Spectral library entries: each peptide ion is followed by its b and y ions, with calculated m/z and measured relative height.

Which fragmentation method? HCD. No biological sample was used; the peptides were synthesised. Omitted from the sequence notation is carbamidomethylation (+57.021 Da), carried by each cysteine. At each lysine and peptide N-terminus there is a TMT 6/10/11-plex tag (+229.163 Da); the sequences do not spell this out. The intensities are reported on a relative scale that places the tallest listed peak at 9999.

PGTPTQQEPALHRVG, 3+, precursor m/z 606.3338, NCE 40
175.108  100 <y2> | 234.638  500 <y4++> | 291.180  200 <y5++> | 326.698  200 <y6++> | 331.209  1100 <y3> |
375.224  1400 <y7++> | 384.244  1500 <b2> | 468.268  2099 <y4> | 485.292  9999 <b3> | 581.352  1899 <y5> |
582.345  500 <b4> | 652.389  1700 <y6> | 683.393  2700 <b5> | 749.442  9101 <y7> | 811.451  2099 <b6> |
878.484  1000 <y8> | 939.510  600 <b7> | 1006.543  700 <y9> | 1068.552  400 <b8>

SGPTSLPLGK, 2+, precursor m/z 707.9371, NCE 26
317.202  2199 <b1> | 374.224  1600 <b2> | 376.276  700 <y1> | 433.297  1800 <y2> | 549.840  200 <y9++> |
572.324  700 <b4> | 643.434  9999 <y4> | 659.356  2099 <b5> | 756.518  1200 <y5> | 772.440  6201 <b6> |
843.550  700 <y6> | 869.493  100 <b7> | 944.598  100 <y7> | 982.577  600 <b8> | 1039.599  400 <b9> |
1041.651  800 <y8> | 1098.672  1100 <y9>

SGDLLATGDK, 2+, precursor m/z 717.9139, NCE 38
317.202  1500 <b1> | 374.224  600 <b2> | 376.276  8300 <y1> | 489.251  9999 <b3> | 491.303  500 <y2> |
548.324  2300 <y3> | 602.335  3798 <b4> | 649.372  2600 <y4> | 715.419  4199 <b5> | 720.409  3501 <y5> |
786.456  2500 <b6> | 833.493  1500 <y6> | 887.504  800 <b7> | 946.577  2700 <y7> | 1059.552  2300 <b9> |
1118.625  800 <y9>

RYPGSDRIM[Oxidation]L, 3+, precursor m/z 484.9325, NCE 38
132.102  1936 <y1> | 193.639  6127 <b1++> | 275.171  1774 <b2++> | 279.137  806 <y2> | 323.697  161 <b3++> |
352.208  484 <b4++> | 386.271  1290 <b1> | 392.221  968 <y3> | 395.724  968 <b5++> | 452.731  1612 <y8++> |
453.238  9999 <b6++> | 531.288  1290 <b7++> | 548.323  484 <y4> | 549.335  323 <b2> | 587.830  484 <b8++> |
663.349  323 <y5> | 750.381  645 <y6> | 807.403  968 <y7> | 904.456  645 <y8> | 905.468  484 <b6>

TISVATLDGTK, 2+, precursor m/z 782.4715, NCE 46
331.218  9999 <b1> | 376.276  3200 <y1> | 444.302  4899 <b2> | 477.323  900 <y2> | 531.334  8500 <b3> |
534.345  5097 <y3> | 630.402  2700 <b4> | 649.372  1100 <y4> | 701.440  2400 <b5> | 762.456  500 <y5> |
802.487  800 <b6> | 863.504  400 <y6> | 915.571  100 <b7> | 934.541  500 <y7> | 1030.598  300 <b8>

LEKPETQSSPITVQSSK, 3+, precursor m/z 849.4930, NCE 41
232.158  100 <y2++> | 343.254  3501 <b1> | 376.276  5600 <y1> | 415.281  3000 <b3++> | 463.308  5698 <y2> |
463.807  500 <b4++> | 472.297  5698 <b2> | 528.329  4699 <b5++> | 550.340  9999 <y3> | 578.853  2800 <b6++> |
642.882  6098 <b7++> | 678.398  7797 <y4> | 686.398  5000 <b8++> | 729.914  4599 <b9++> | 777.467  3601 <y5> |
829.555  3798 <b3> | 834.982  800 <b11++> | 859.462  100 <y14++> | 878.514  4399 <y6> | 885.506  200 <b12++> |
926.608  100 <b4> | 991.599  700 <y7> | 1055.650  1000 <b5> | 1088.651  1800 <y8> | 1102.612  100 <y16++> |
1156.698  500 <b6> | 1175.683  300 <y9> | 1262.715  300 <y10> | 1284.756  700 <b7> | 1371.788  400 <b8> |
1458.820  400 <b9> | 1491.822  100 <y12>